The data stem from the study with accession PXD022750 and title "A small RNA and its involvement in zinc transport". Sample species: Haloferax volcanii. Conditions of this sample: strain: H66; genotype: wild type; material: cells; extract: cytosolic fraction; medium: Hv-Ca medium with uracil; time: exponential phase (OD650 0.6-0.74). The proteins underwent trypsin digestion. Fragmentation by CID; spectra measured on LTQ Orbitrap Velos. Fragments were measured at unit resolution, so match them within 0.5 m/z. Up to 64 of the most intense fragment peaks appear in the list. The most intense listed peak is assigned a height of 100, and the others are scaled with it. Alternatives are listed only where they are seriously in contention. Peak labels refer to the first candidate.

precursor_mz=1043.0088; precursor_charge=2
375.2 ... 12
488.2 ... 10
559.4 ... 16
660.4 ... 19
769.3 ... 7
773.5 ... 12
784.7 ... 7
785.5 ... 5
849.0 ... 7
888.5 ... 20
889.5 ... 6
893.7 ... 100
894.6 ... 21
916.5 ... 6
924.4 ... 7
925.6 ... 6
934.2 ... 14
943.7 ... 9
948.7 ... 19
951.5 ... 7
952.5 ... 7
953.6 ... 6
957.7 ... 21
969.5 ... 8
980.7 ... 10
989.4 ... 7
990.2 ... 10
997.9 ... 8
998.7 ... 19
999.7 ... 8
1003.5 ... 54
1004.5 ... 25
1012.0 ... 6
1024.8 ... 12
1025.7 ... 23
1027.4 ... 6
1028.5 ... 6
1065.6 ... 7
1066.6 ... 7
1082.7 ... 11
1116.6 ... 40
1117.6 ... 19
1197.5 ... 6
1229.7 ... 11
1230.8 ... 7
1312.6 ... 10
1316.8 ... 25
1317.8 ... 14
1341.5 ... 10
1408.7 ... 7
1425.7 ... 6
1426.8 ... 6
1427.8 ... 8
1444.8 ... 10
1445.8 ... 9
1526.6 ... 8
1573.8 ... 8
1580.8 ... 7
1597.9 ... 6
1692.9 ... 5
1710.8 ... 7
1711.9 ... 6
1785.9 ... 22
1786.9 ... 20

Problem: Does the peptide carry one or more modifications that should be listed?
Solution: No, there is none to report.

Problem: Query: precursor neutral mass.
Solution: 2084.003 Da, the result of (m/z minus 1.00728) times 2.

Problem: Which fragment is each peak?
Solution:
375.2	y3 +REA
488.2	y4 +L
559.4	y5 +A
660.4	y6 +T
773.5	y7 +L
888.5	y8 +D
1003.5	y9 +D
1116.6	y10 +I
1229.7	y11 +L
1316.8	y12 +S
1444.8	y13 +Q
1573.8	y14 +E
1785.9	y16 +PD
893.7	y16++
957.7	y17++ +Q
769.3	b7
969.5	b9 +SL
1197.5	b11 +ID
1312.6	b12 +D
1425.7	b13 +L
1526.6	b14 +T
1597.9	b15 +A
1710.8	b16 +L
934.2	b17++ +R
998.7	b18++ +E
1427.8	y13-NH3
948.7	y17-H2O++
951.5	b9-H2O
1065.6	b10-NH3
1408.7	b13-NH3
1580.8	b15-NH3
1692.9	b16-H2O
889.5	y8 isotope
1004.5	y9 isotope
1117.6	y10 isotope
1230.8	y11 isotope
1317.8	y12 isotope
1445.8	y13 isotope
1711.9	b16 isotope
1786.9	y16 isotope

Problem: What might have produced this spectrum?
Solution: GNQPDEQSLIDDLTALREA
Estimated confidence: 99%
Competing matches: -